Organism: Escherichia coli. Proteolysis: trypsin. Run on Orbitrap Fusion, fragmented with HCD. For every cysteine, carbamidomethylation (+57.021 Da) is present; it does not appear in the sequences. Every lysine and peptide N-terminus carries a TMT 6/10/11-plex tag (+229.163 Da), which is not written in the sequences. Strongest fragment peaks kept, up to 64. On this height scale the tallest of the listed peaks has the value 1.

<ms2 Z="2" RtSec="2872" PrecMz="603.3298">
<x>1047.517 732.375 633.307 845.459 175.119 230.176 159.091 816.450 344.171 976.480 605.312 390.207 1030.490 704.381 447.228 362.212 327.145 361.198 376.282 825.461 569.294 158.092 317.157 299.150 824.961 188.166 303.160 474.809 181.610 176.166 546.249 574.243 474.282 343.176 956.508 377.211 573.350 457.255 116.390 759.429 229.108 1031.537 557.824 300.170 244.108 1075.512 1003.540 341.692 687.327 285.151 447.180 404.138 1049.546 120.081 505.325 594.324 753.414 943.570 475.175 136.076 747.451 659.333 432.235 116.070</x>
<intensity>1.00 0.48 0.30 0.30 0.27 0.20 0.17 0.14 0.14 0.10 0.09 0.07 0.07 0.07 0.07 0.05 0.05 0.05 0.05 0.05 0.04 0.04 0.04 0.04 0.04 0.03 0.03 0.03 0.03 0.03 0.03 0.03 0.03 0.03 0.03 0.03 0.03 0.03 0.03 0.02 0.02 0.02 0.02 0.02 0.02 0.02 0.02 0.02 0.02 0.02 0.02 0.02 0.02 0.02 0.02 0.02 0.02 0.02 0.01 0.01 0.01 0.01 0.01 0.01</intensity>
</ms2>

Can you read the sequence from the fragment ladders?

A neutral mass of 1204.645 Da follows from the precursor at m/z 603.3298 with charge 2+.

The y-ion series, read from the C-terminus, with a start of 19.018 (water plus a proton):
y1 175.119: +156.101 = R
y2 361.198: +186.079 = W
y3 474.282: +113.084 = L/I
y4 573.350: +99.068 = V
y5 759.429: +186.079 = W
y6 816.450: +57.021 = G
Difference between MH+ and the last y ion: 389.20 = C(+57.02) with the terminal +229.16

The b-ion series, read from the N-terminus, with a start of 1.007 (one proton):
b1 390.207: +389.200 = C(+57.02) with the terminal +229.16
b2 447.228: +57.021 = G
b3 633.307: +186.079 = W
b4 732.375: +99.068 = V
b5 845.459: +113.084 = L/I
b6 1031.537: +186.078 = W
Mass difference, last b ion to MH+ minus H2O: 156.10 = R

For the matched peptide, CGWVIWR, the calculated mass is 1204.638 Da. The ladders do not distinguish L from I.

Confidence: 99%
Peak assignments: y1-17 at 158.09, W immonium at 159.09, y1 at 175.12, internal GW at 244.11, internal IW at 300.17, internal GWV at 343.18, y2-17 at 344.17, y2 at 361.20, a1 at 362.21, b1 at 390.21, b2 at 447.23, y3-17 at 457.26, y3 at 474.28, y4 at 573.35, prec-18^2+ at 594.32, a3 at 605.31, b3 at 633.31, a4 at 704.38, b4 at 732.38, y5 at 759.43, y6 at 816.45, b5 at 845.46, a6 at 1003.54, b6 at 1031.54